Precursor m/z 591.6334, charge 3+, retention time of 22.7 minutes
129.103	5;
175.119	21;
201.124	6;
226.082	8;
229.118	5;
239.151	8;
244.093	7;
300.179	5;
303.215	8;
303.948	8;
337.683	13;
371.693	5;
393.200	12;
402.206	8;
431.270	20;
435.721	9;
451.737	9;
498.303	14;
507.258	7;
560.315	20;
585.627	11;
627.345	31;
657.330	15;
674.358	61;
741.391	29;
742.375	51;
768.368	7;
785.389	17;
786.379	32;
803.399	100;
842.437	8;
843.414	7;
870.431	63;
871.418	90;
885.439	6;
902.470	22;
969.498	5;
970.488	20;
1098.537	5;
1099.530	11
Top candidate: VRELENEVENEQKR isolated at M+1
Estimated confidence: 0.65
Next best: VRELEN[Deamidated]EVENEQKR, 0.20
Either deamidation, or the instrument picked a heavier isotope.
Observed mass: 1771.878 Da (M+1 peak)
Explained peaks under the best match:
y1: 175.12
internal EV-CO: 201.12
internal EN-H2O: 226.08
internal EV: 229.12
b2-NH3: 239.15
internal EN: 244.09
y2: 303.22
y5²⁺: 337.68
y6-H2O²⁺: 393.20
y6²⁺: 402.21
y3: 431.27
b7²⁺: 435.72
y7²⁺: 451.74
b4: 498.30
y8-H2O²⁺: 507.26
y4: 560.32
p-NH3³⁺: 585.63
b5: 627.35
y5-NH3: 657.33
y5: 674.36
b6: 741.39
y6-H2O: 785.39
y6-NH3: 786.38
y6: 803.40
a7: 842.44
b7: 870.43
y7-NH3: 885.44
y7: 902.47
b8: 969.50
b9: 1098.54

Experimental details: The sample material stems from Mus musculus. Proteins were proteolysed with trypsin. The spectra come from Q Exactive HF, and fragmentation was by HCD.